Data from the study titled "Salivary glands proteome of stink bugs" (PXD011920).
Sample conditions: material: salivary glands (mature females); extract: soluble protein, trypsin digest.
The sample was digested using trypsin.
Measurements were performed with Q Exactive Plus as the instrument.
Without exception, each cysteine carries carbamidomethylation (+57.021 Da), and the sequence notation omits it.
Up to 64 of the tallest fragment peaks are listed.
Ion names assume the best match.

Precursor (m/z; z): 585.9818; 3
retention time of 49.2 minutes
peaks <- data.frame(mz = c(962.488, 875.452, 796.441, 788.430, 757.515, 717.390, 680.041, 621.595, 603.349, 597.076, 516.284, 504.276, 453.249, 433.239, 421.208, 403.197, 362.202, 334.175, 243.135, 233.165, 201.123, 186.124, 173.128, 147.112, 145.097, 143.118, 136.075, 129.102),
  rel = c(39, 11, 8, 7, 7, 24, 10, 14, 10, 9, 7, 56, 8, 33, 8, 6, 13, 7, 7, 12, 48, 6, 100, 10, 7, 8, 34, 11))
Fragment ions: y(1) +K (147.112); y(3) +SQ (362.202); y(4) +A (433.239); y(5) +A (504.276); y(6) +V (603.349); y(7) +N (717.390); y(8) +A (788.430); y(9) +S (875.452); y(10) +S (962.488); b(2) +SL (201.123); b(4) +YG (421.208); y(1)-H2O (129.102); b(4)-H2O (403.197); b(5)-H2O (516.284); a(2) (173.128); int(LYG) (334.175); immonium Y (136.075)
Best match: SLYGIFLSSANVAASQK 0.99
Mods: none | Chemical formula: C79H126N20O25 | Theoretical neutral mass: 1754.9203 Da | Mass error: +1.9 ppm | Cleavages seen: 11 of 16 | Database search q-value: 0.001 | Residues the ladder does not order: S1-L2, Y3-G4, I5-L7, S15-Q16